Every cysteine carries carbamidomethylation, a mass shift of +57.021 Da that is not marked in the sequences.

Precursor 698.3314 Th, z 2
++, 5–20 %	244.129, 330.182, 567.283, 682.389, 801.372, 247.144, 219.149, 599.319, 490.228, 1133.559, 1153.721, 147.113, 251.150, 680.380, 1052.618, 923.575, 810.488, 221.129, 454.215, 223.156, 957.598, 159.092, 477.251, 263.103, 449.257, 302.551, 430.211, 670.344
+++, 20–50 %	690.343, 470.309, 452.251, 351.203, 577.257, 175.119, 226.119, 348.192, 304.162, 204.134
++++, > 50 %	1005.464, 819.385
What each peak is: 159.092 (immonium W), 175.119 (y1), 263.103 (b2), 304.162 (y2), 430.211 (int. DKW), 490.228 (y4), 567.283 (y9++), 577.257 (y5), 690.343 (y6), 801.372 (y7-H2O), 819.385 (y7), 1005.464 (y8), 1133.559 (y9)
Assignment: FDKWELSGEER
How sure: 99%
Mods: none
Monoisotopic mass: 1394.6466 Da
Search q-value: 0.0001
Protein: Sucrose-phosphatase (KK1_028793, A0A151S3W0)
Position in protein: 371-381
Residues the ladder does not order: F1-D2, G8-E9
Apparently also in the isolation window: VSGVEIKPDPVVR (2+, m/z 697.90): 244.129 (b3), 470.309 (y4), 682.389 (y6), 810.488 (y7), 923.575 (y8), 1052.618 (y9)

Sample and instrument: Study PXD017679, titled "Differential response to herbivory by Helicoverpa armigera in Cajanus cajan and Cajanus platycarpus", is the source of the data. Source organism: Cajanus cajan. Proteins were subjected to digestion with trypsin. Note that the instrument was Q Exactive HF.